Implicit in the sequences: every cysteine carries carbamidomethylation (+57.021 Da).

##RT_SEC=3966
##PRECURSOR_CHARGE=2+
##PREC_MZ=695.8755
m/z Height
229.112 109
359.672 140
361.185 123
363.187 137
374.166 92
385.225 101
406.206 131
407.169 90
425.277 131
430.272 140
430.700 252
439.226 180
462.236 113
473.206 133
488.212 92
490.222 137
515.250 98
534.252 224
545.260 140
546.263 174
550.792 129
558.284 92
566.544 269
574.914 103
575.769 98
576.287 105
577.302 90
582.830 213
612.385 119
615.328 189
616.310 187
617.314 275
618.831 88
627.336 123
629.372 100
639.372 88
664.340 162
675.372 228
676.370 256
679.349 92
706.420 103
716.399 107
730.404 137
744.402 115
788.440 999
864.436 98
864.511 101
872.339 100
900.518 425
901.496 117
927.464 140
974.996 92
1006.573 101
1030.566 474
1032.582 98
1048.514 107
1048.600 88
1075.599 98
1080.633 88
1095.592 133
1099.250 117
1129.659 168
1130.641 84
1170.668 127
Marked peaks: [(576.287, "y4"), (675.372, "y5 +V"), (788.440, "y6 +I"), (1030.566, "y8 +EL"), (1129.659, "y9 +V"), (361.185, "b3 +FNV"), (490.222, "b4 +E"), (716.399, "b6 +LI"), (473.206, "b4-NH3"), (462.236, "a4")]
Proposed sequence: FNVELIVQCIR (0.99)
Mods: only the fixed ones; Bond coverage: 6 of 10; Organism: Homo sapiens; Residues the ladder does not order: F1-N2, Q8-R11

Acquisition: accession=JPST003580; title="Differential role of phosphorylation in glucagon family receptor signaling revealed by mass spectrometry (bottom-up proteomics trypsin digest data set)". Taxon: Homo sapiens. The sample: strain: FreeStyle 293-F; material: cells; treatment: biotinylated GCGR agonist; dose: 1 µM; time: 10 min. For digestion, trypsin was used.